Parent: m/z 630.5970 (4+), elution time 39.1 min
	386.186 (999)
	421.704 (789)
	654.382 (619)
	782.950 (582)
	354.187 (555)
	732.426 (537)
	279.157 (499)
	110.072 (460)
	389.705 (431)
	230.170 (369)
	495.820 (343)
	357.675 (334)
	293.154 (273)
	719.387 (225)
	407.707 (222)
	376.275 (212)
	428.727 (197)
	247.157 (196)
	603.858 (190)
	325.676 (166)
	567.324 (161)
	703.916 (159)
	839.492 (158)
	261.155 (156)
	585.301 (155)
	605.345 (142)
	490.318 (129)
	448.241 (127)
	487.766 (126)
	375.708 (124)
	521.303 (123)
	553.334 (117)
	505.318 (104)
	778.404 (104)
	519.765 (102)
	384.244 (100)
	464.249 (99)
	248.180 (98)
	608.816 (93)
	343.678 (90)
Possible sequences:
1. [+229.1629]-M[+15.9949]AHEGALTGVTTDQK[+229.1629]EK[+229.1629] (confidence 99%)
Modified residues: a TMT 6/10/11-plex tag on the N-terminus, oxidation on M1, a TMT 6/10/11-plex tag on K15 and a TMT 6/10/11-plex tag on K17
Monoisotopic mass: 2518.3670 Da
Intensity explained: 65%
Backbone bonds with an ion: 14 of 16
Measured neutral mass: 2518.359 Da
Residues whose order the peaks leave open: M1-A2, Q14-K15
Fragment matches: 110.072 [imm(H)] | 230.170 [cleaved tag] | 293.154 [b3++] | 357.675 [b4++] | 376.275 [y1] | 384.244 [b2-CH4SO] | 386.186 [b5++] | 421.704 [b6++] | 448.241 [b2] | 495.820 [y4++] | 505.318 [y2] | 519.765 [b8-H2O++] | 521.303 [b3-CH4SO] | 553.334 [y5++] | 585.301 [b3] | 603.858 [y6++] | 654.382 [y7++] | 703.916 [y8++] | 732.426 [y9++] | 778.404 [b6-CH4SO] | 782.950 [y10++] | 839.492 [y11++]

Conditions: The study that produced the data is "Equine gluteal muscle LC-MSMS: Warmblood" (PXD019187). Source organism: Equus caballus. Sample conditions: strain: Warmblood; material: gluteus medius muscle; mixed groups: myofibrillar myopathy and control horses in one TMT10 set; extract: RIPA buffer protein extract, tryptic peptides. The protease here was trypsin. MS/MS acquired on Q Exactive HF.